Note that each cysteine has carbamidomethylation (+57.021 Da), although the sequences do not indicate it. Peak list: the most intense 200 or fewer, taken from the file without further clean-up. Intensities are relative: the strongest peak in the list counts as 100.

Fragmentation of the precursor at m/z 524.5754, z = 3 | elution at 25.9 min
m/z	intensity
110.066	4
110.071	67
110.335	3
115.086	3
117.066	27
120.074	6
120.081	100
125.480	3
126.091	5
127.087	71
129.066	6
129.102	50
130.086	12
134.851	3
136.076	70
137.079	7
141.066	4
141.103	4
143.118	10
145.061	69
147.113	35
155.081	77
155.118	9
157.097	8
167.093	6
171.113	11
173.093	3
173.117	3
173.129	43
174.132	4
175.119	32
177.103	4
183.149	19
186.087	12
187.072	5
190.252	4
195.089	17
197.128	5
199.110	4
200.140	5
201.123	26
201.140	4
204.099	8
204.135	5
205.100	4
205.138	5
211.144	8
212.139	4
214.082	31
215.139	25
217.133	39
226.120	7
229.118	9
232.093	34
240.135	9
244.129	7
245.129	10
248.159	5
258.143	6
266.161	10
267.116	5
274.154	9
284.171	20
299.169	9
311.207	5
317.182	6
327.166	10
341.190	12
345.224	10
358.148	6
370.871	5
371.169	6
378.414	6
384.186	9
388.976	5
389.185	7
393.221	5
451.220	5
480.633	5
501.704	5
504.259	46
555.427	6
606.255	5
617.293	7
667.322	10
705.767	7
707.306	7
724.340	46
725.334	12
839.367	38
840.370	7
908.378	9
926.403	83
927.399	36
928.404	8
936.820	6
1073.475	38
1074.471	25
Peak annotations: 120.081 immonium F, 926.403 y8, 155.081 GP internal, 127.087 GP-CO internal, 136.076 immonium Y, 145.061 b2, 110.071 immonium H, 129.102 y1-H2O, 724.340 y6, 504.259 y4, 173.129 SL-CO internal, 217.133 PF-CO internal, 1073.475 y9, 839.367 y7, 927.399 y8 M+1, 147.113 y1, 232.093 b3, 214.082 b3-H2O, 117.066 a2, 201.123 SL internal, 1074.471 y9 M+1, 284.171 y2, 195.089 GH internal, 341.190 y3, 130.086 y1-NH3, 171.113 LG internal, 143.118 LG-CO internal, 245.129 PF internal, 327.166 b4-H2O, 667.322 y5, 266.161 y2-H2O, 240.135 GSL-H2O internal, 384.186 b5-H2O, 908.378 y8-H2O, 928.404 y8 M+2, 204.099 a3, 389.185 GPFS internal, 707.306 y6-NH3, 840.370 y7 M+1, 137.079 immonium Y M+1, 167.093 GH-CO internal, 258.143 GSL internal, 358.148 YGH internal, 174.132 SL-CO internal M+1
Candidate peptides:
#1 SGSLGPFSN[+0.9840]GYYGHK (high, 98%)
PTMs: deamidation on N9
Share of listed intensity explained: 77%
Neutral mass: 1570.704 Da

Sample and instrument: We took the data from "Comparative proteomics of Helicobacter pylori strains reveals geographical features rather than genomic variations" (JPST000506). Sample details: organism: Helicobacter pylori. Proteins were subjected to digestion with trypsin.